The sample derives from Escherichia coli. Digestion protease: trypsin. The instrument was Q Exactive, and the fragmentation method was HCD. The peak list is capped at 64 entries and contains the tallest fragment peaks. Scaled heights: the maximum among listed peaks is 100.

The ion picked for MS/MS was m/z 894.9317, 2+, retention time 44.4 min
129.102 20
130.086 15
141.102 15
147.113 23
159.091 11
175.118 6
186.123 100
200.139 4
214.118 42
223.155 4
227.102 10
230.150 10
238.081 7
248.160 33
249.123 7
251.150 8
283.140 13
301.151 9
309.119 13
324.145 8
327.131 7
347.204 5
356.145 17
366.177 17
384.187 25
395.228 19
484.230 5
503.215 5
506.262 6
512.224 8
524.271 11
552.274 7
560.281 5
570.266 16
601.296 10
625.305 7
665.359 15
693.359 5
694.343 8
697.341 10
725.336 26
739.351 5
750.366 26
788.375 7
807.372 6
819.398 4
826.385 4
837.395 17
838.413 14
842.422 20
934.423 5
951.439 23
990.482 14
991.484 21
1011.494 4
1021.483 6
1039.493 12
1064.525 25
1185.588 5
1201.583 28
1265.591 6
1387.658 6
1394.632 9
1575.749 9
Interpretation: [+57.0215]-GVSTWHLNSPEEFTK - moderate
Neutral mass: 1787.849 Da
Ion assignments: 129.102 = y1-H2O, 130.086 = y1-NH3, 147.113 = y1, 159.091 = imm W, 186.123 = a2, 214.118 = b2, 223.155 = HL-CO internal, 227.102 = PE internal, 230.150 = y2-H2O, 248.160 = y2, 249.123 = FT internal, 251.150 = HL internal, 283.140 = b3-H2O, 301.151 = b3, 324.145 = WH internal, 356.145 = PEE internal, 384.187 = b4-H2O, 395.228 = y3, 503.215 = PEEF internal, 506.262 = y4-H2O, 512.224 = STWH internal, 524.271 = y4, 570.266 = b5-H2O, 601.296 = y10^2+, 697.341 = a6, 725.336 = b6, 750.366 = y6, 788.375 = y13^2+, 837.395 = y7, 838.413 = b7, 934.423 = y8-NH3, 951.439 = y8, 1011.494 = a9, 1021.483 = b9-H2O, 1039.493 = b9, 1064.525 = y9, 1201.583 = y10, 1265.591 = b11, 1387.658 = y11, 1394.632 = b12, 1575.749 = y13